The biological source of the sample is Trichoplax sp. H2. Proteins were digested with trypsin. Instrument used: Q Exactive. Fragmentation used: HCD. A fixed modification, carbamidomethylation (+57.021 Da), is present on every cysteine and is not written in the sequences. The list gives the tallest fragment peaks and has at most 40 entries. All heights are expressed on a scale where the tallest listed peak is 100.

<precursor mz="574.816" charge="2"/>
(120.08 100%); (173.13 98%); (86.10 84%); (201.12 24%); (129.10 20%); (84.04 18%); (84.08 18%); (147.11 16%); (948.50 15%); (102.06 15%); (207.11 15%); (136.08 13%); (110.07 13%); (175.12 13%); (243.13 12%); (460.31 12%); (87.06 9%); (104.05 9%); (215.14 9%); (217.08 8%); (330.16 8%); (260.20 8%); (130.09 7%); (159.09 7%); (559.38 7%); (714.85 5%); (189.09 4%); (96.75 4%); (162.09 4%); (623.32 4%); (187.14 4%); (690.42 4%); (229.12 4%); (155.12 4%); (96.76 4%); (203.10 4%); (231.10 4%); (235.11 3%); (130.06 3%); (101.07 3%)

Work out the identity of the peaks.
  147.11 y1
  260.20 y2
  460.31 y4
  559.38 y5
  690.42 y6
  948.50 y8
  201.12 b2
  330.16 b3
  129.10 y1-H2O
  130.09 y1-NH3
  173.13 a2
  215.14 internal IE-CO
  243.13 internal IE
  84.04 imm. E-H2O
  84.08 imm. K-NH3
  86.10 imm. L/I
  102.06 imm. E
  104.05 imm. M

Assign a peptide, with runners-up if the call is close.
SIEEMVSLLK
Assignment confidence: confident, 99%

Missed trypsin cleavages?
No, none.